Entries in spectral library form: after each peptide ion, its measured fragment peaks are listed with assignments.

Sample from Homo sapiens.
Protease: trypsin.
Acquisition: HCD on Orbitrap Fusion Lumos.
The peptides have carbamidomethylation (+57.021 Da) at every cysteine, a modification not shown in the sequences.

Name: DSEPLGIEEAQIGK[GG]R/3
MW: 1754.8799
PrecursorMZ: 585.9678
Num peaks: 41
143.118 14
169.134 20
175.072 24 a2
178.208 77
178.227 42
183.149 36
183.445 13
185.055 28 b2-H2O
197.128 35
199.072 26
211.143 14
215.138 19
231.111 18
245.828 16
268.165 30 internal PLG
307.144 19
314.098 33 b3-H2O
346.185 28
349.205 19
353.254 22
461.212 28
474.279 89 y3
501.728 50
512.315 25
549.279 29
590.257 22
639.333 24 internal PLGIEE
664.867 32
705.286 40
712.897 96 y12^2
715.419 23 y5
736.437 31
742.345 23
742.850 28
745.402 45
786.453 53 y6
806.328 100
915.511 30
1002.443 34
1044.542 53 y8
1214.649 58 y10
Confidence in the match: high

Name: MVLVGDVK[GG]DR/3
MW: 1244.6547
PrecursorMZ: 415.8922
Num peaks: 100
115.050 4
115.087 1
120.081 6
129.102 14 internal VG-CO
130.050 1
130.086 3
136.075 4
141.102 9
147.113 5
155.118 2
157.097 2 internal VG
158.100 33
166.061 1
175.119 21 y1
178.217 9
183.113 2
185.165 63 internal VL-CO
187.108 4
197.165 2
199.180 1
200.140 2
203.121 89 a2
203.152 1
205.117 2
207.113 2
213.160 26 internal VL
214.117 1
231.116 30 b2
238.135 6
242.186 2
257.166 1
259.160 3
260.197 3
261.159 1
268.107 2
271.141 3
272.125 7 internal VGD
273.122 3 y2-NH3
285.135 9
287.670 6
290.147 19 y2
314.181 2
316.181 5 y4^2
316.678 1
336.167 1
337.262 2
343.198 3
344.201 12 b3
344.978 2
345.185 3
345.682 1
345.977 2
355.271 3
364.689 2 y5-H2O^2
371.198 3
373.694 2 y5^2
385.210 7 internal LVGD
394.717 3
398.221 3
402.207 2 y6^2
418.242 3
423.228 2
428.225 2
451.261 2
451.743 3 y7^2
452.239 2
472.266 1
475.264 7
494.262 2
502.340 3
514.266 2 internal GDVK[GG]
515.261 3 y3-NH3
517.309 2
532.284 37 y3
573.374 3
574.336 4
575.324 2
614.335 1
631.353 30 y4
647.424 7
655.385 2
671.356 1
689.358 10
728.363 2 y5-H2O
729.359 2 y5-NH3
746.380 28 y5
748.395 2
761.342 2
785.388 4 y6-H2O
786.379 5 y6-NH3
788.422 3
803.266 2
803.400 100 y6
845.447 6
884.463 2 y7-H2O
885.442 1 y7-NH3
901.506 3
902.469 30 y7
912.449 3
1015.552 2 y8
Confidence in the match: high

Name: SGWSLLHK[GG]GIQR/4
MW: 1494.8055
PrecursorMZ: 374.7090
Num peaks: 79
128.527 2
128.834 3
129.102 4
130.064 13
130.097 8
132.080 25
132.756 3
136.064 4
136.075 67
141.102 17
145.060 11 b2
158.060 7
158.092 12 y1-NH3
159.091 65 imm. W
159.104 1
159.107 3
170.060 13
173.128 17
175.102 6
175.119 100 y1
175.136 6
178.219 36
187.086 15
201.123 12
209.055 4
216.113 15
221.128 5
223.156 4
226.082 6
234.124 4
239.115 8
244.109 4
249.124 3
251.151 10
258.102 4
271.177 3
272.175 8
275.126 19
278.094 4
283.147 4
287.006 4
288.204 9
294.145 8
300.169 5
303.176 7 y2
314.136 6
324.147 13
329.169 5
341.171 3
357.068 5
359.069 6
369.724 5
388.705 7
397.709 16
398.233 18
426.748 19 y6^2
437.233 8
451.270 4 internal SLLH
454.777 13
455.285 4
457.212 6
461.209 8
473.286 37 y4
483.287 7 y7^2
496.254 18
544.238 4
554.837 18
583.347 7 y9^2
601.382 8
658.407 14
675.339 6
691.311 5
709.325 6
715.425 22 y5
774.324 5
795.458 10
852.482 11 y6
911.390 4
965.575 6 y7
Confidence in the match: high

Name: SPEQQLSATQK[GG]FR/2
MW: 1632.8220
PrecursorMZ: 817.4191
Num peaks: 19
143.362 10
157.097 14 a2
178.207 100
178.226 88
205.658 12
213.940 13
259.984 13
686.179 15
773.380 55
793.424 25 y5
809.404 15
864.462 20 y6
895.679 14
951.500 54 y7
1064.578 48 y8
1073.696 16
1192.642 24 y9
1193.662 33
1320.687 18 y10
Confidence in the match: high